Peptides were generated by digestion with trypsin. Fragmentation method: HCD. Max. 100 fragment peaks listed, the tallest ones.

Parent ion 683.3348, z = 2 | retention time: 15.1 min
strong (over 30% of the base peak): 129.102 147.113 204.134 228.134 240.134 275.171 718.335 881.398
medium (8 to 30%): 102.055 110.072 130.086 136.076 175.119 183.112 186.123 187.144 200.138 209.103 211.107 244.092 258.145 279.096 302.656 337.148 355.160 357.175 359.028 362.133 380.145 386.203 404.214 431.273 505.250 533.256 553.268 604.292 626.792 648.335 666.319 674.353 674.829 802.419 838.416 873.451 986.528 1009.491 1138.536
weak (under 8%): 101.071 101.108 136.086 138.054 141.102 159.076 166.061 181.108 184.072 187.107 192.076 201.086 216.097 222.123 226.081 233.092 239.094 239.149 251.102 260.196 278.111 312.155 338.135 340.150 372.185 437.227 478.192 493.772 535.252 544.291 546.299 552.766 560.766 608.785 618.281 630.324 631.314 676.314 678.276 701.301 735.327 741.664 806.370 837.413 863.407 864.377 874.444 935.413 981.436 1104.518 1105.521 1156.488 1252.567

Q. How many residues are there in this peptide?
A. The peptide is 12 residues long.

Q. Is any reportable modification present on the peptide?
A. None.

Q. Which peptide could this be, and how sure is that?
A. INEKYNAEEAGK - 0.99

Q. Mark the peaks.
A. 147.11: y(1) +K, 204.13: y(2) +G, 275.17: y(3) +A, 404.21: y(4) +E, 533.26: y(5) +E, 604.29: y(6) +A, 718.34: y(7) +N, 881.40: y(8) +Y, 1009.49: y(9) +K, 505.25: y(9)(2+), 1138.54: y(10) +E, 1252.57: y(11) +N, 626.79: y(11)(2+), 228.13: b(2) +IN, 357.18: b(3) +E, 648.34: b(5) +KY, 129.10: y(1)-H2O, 130.09: y(1)-NH3, 186.12: y(2)-H2O, 187.11: y(2)-NH3, 258.15: y(3)-NH3, 386.20: y(4)-H2O, 864.38: y(8)-NH3, 560.77: y(10)-H2O(2+), 618.28: y(11)-NH3(2+), 211.11: b(2)-NH3, 340.15: b(3)-NH3, 630.32: b(5)-H2O, 631.31: b(5)-NH3, 200.14: a(2), 201.09: AE internal, 216.10: NE-CO internal, 226.08: NE-H2O internal, 244.09: NE internal, 278.11: YN internal, 372.19: NEK internal, 478.19: YNAE internal, 535.25: NEKY internal, 101.11: immonium K, 102.06: immonium E, 136.08: immonium Y

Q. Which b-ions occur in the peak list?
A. b2, b3 and b5.

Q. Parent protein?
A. Calponin (A0A068Y8M5), residues 18 to 29.